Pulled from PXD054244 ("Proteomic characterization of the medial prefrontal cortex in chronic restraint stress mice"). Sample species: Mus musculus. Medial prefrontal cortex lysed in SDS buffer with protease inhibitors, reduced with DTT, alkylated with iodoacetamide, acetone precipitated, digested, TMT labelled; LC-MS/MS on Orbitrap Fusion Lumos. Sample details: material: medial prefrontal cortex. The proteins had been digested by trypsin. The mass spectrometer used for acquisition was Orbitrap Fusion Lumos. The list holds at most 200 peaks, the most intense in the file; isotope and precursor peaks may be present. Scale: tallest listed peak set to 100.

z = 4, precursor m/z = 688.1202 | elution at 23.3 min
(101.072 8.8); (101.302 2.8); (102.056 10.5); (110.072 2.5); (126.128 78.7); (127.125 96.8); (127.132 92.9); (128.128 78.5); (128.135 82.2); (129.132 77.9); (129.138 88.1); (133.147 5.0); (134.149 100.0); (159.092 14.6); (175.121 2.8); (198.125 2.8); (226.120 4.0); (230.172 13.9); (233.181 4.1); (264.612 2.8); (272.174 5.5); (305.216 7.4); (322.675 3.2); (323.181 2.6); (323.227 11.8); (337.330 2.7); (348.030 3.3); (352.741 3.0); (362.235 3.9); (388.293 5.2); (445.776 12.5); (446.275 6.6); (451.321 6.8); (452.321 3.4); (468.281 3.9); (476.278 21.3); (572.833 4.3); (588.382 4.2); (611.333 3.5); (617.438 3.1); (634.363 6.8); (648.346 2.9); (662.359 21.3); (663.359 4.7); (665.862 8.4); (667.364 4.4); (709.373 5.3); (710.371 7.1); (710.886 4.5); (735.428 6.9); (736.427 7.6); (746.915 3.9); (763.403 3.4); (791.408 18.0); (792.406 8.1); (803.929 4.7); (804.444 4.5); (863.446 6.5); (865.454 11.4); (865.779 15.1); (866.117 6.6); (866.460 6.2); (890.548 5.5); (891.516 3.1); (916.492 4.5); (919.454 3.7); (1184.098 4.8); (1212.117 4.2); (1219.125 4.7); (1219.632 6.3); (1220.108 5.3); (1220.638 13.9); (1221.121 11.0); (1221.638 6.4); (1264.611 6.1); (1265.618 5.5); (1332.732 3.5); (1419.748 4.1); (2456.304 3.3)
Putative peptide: (+304.21)-YK(+304.21)EDADSPTEDGEK(+304.21)PR
Conf.: 0.99
Chemical formula: C100[13C]21H192N24[15N]6O41
Share of listed intensity explained: 69%
Bonds covered: 8 of 15
Source protein: E3 ubiquitin-protein ligase MGRN1 (Mgrn1, Q9D074)
Position in protein: 100-115
Observed mass: 2748.452 Da
Order not fixed by the main ion series: K2-D4, A5-D6, P8-D11, G12-E13
Matched peaks:
m/z 102.056: imm(E)
m/z 126.128: reporter
m/z 127.125: reporter
m/z 127.132: reporter
m/z 128.128: reporter
m/z 128.135: reporter
m/z 129.132: reporter
m/z 129.138: reporter
m/z 133.147: reporter
m/z 134.149: reporter
m/z 175.121: y1+
m/z 272.174: y2+
m/z 305.216: cleaved tag
m/z 352.741: y3++
m/z 445.776: y5++
m/z 446.275: y5++ isotope
m/z 468.281: b1+
m/z 572.833: b4++
m/z 665.862: b6++
m/z 709.373: b7++
m/z 710.371: y10++
m/z 890.548: y5+
m/z 1332.732: y9+
m/z 1419.748: y10+